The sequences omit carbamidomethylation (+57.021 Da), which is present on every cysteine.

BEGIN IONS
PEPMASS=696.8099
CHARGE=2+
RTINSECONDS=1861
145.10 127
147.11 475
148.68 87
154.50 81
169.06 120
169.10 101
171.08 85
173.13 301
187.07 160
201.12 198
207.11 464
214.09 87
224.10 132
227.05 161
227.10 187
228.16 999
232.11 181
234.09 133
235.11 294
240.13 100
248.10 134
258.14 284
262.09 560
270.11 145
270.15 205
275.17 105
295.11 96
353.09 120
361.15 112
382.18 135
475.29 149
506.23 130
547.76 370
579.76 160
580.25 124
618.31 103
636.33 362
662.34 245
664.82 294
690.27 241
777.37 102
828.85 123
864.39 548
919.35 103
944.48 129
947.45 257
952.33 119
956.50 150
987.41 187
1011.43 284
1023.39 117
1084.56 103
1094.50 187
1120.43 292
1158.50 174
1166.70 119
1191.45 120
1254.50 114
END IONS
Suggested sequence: AYFM[Oxidation]SDTREEK (99%)
Modified residues: oxidation on M4
Elemental formula: C59H89N15O22S
Theoretical neutral mass: 1391.6027 Da
Precursor error: +1.8 ppm
Explained intensity: 35%
Bonds covered: 6 of 10
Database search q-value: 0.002
Source protein: Secretogranin-1 (CHGB, P05060)
Observed mass: 1391.605 Da
Order not fixed by the main ion series: A1-Y2, T7-E10
Peak assignments:
y7	864.39
y1	147.11
a2	207.11
y9-CH4SO++	547.76
b2	235.11
y2-H2O	258.14
y8	1011.43
y8-CH4SO	947.45
y5	662.34
y9-CH4SO	1094.50
y9	1158.50
y9++	579.76
b3	382.18
y8++	506.23
y6	777.37

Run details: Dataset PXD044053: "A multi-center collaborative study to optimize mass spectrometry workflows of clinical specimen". Species of origin: Homo sapiens. Protease: trypsin. Fragmentation method: HCD.